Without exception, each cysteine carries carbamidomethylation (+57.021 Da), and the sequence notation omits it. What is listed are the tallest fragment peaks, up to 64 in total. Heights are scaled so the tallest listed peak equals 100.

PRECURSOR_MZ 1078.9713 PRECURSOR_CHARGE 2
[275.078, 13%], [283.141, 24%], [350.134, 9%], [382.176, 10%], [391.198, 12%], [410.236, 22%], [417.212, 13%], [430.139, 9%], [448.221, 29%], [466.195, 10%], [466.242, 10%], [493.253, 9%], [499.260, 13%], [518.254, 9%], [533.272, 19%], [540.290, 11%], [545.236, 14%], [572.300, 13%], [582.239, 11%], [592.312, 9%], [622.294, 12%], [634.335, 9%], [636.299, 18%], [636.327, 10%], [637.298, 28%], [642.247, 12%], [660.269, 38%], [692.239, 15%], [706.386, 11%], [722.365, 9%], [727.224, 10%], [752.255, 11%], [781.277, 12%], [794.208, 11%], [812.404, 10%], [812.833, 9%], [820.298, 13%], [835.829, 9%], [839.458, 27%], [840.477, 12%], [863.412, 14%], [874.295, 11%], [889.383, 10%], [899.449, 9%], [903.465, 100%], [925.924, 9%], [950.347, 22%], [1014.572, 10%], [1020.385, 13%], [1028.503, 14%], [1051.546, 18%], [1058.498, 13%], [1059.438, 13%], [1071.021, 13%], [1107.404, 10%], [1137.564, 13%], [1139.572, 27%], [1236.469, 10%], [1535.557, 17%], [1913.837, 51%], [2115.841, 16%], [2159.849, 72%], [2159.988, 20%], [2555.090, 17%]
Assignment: YFAYDCEASFPGISTGPM(ox)K, probability 99%
Modified residues: oxidation on M18
Intensity explained: 34%
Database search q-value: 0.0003
Taxon: Homo sapiens
Neutral mass: 2155.928 Da
Peak assignments: {"a2": 283.141, "internal AYD": 350.134, "b3": 382.176, "y3": 391.198, "y4": 448.221, "b4": 545.236, "y6-CH4SO": 572.300, "y6": 636.299, "b5-H2O": 642.247, "b5": 660.269, "b6": 820.298, "y9-CH4SO": 839.458, "y9": 903.465, "b8": 1020.385, "b9": 1107.404, "y11": 1137.564, "b10-H2O": 1236.469}

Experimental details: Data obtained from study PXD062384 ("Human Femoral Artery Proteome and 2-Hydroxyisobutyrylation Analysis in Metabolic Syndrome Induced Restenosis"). The sample was taken from Homo sapiens. Proteolysis: trypsin. The experiment used timsTOF Pro as its mass spectrometer. Fragment peaks have been charge-reduced to 1+ wherever their charge could be determined.